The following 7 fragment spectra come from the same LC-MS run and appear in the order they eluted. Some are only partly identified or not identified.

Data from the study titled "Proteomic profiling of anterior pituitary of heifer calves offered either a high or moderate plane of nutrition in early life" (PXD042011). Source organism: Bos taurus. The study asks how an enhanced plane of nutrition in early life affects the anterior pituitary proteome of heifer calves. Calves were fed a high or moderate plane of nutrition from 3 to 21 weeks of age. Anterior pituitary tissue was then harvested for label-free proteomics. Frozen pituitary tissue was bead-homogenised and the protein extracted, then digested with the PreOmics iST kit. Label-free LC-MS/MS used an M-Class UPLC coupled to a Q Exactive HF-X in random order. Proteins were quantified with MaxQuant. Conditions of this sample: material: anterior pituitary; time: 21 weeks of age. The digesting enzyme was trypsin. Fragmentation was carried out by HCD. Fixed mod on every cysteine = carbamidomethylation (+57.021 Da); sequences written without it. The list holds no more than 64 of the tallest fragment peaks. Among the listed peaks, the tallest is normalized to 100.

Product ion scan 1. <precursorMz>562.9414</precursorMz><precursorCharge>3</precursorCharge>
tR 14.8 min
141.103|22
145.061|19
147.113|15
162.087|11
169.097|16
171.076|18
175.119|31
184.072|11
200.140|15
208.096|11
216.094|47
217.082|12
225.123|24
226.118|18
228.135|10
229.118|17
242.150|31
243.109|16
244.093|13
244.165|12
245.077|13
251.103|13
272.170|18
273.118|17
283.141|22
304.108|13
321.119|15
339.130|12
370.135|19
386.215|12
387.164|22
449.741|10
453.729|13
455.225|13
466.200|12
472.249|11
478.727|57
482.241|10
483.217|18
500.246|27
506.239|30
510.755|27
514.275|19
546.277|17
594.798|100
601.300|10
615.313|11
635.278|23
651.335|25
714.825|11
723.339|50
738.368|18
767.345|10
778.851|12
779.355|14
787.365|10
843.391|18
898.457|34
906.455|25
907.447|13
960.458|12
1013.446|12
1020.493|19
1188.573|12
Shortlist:
  TGTPGTAATRDGEAPER (about even)
Annotated peaks:
141.103|22 unassigned
145.061|19 unassigned
147.113|15 unassigned
162.087|11 unassigned
169.097|16 unassigned
171.076|18 unassigned
175.119|31 y1
184.072|11 unassigned
200.140|15 unassigned
208.096|11 unassigned
216.094|47 unassigned
217.082|12 unassigned
225.123|24 unassigned
226.118|18 unassigned
228.135|10 unassigned
229.118|17 unassigned
242.150|31 unassigned
243.109|16 unassigned
244.093|13 unassigned
244.165|12 unassigned
245.077|13 unassigned
251.103|13 unassigned
272.170|18 unassigned
273.118|17 unassigned
283.141|22 unassigned
304.108|13 unassigned
321.119|15 unassigned
339.130|12 unassigned
370.135|19 unassigned
386.215|12 unassigned
387.164|22 unassigned
449.741|10 unassigned
453.729|13 unassigned
455.225|13 y4-NH3
466.200|12 unassigned
472.249|11 y4
478.727|57 unassigned
482.241|10 unassigned
483.217|18 unassigned
500.246|27 unassigned
506.239|30 b11-H2O^2
510.755|27 unassigned
514.275|19 unassigned
546.277|17 unassigned
594.798|100 unassigned
601.300|10 y5
615.313|11 unassigned
635.278|23 b14-NH3^2
651.335|25 unassigned
714.825|11 unassigned
723.339|50 unassigned
738.368|18 unassigned
767.345|10 unassigned
778.851|12 unassigned
779.355|14 unassigned
787.365|10 unassigned
843.391|18 unassigned
898.457|34 unassigned
906.455|25 unassigned
907.447|13 unassigned
960.458|12 unassigned
1013.446|12 y9-NH3
1020.493|19 unassigned
1188.573|12 unassigned
Probably mixed in: SGQNLPAGGPASHQNPR/3 at m/z 563.28, with b2 145.061, y2 272.170, b3 273.118, y3 386.215, b4 387.164, b5 500.246, y4 514.275, y5 651.335, y6 738.368, y8 906.455, y10 1020.493

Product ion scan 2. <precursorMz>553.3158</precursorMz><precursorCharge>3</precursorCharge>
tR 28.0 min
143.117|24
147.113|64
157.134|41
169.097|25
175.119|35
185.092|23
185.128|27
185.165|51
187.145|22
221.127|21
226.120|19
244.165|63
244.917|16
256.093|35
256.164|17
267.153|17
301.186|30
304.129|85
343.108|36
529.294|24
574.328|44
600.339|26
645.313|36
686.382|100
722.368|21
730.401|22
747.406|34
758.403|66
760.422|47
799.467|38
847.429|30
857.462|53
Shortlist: unidentified

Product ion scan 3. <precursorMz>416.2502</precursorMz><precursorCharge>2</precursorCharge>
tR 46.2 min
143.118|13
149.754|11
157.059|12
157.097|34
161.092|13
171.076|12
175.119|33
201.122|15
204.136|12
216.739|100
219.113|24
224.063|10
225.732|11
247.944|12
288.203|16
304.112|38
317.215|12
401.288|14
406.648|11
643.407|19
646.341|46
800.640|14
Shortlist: unidentified

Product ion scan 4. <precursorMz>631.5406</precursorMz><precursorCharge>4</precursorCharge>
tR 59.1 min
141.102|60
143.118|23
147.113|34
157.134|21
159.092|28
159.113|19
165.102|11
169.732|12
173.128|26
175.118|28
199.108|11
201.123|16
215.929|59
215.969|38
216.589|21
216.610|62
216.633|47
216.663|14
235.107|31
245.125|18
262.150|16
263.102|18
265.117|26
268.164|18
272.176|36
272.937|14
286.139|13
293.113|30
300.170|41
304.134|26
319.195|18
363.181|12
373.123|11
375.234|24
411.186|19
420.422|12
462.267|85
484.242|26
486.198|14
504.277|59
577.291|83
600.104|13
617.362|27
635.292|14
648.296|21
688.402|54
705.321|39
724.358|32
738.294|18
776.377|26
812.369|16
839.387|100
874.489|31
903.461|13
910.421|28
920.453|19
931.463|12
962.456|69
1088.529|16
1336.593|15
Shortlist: unknown

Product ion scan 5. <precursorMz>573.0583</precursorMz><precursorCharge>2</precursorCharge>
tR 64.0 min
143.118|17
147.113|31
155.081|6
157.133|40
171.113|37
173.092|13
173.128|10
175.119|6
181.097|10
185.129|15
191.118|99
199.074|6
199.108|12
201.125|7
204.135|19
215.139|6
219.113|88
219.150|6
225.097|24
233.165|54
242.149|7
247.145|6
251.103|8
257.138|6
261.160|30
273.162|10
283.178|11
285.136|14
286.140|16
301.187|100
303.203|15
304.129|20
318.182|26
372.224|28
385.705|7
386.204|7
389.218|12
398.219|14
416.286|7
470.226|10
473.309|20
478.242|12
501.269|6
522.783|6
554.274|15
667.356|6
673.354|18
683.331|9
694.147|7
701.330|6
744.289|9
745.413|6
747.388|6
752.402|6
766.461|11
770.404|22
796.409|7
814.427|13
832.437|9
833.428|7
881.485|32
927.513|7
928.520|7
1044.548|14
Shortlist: no confident match
Part of the spectrum fits: LFIFHSSLPTAEAPGK/3 at m/z 572.31, with y1 147.113, y2 204.135, b2 261.160, y3 301.187, y4 372.224, y5 501.269, y7 673.354, y8 770.404, b7 832.437

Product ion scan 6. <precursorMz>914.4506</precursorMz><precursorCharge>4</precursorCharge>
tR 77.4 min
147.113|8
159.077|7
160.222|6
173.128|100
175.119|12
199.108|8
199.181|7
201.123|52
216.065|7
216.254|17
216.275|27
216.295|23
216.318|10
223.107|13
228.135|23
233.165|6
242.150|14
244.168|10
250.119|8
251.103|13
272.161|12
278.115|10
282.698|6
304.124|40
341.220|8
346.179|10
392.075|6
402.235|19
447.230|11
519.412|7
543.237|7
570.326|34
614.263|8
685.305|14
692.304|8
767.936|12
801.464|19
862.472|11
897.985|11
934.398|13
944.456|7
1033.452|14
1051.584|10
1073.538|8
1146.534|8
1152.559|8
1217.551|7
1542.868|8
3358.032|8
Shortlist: not identified

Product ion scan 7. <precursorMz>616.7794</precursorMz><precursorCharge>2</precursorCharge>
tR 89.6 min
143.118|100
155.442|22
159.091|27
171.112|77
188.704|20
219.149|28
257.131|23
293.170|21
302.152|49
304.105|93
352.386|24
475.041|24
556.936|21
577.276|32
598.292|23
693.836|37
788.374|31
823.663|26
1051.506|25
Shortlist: no peptide assigned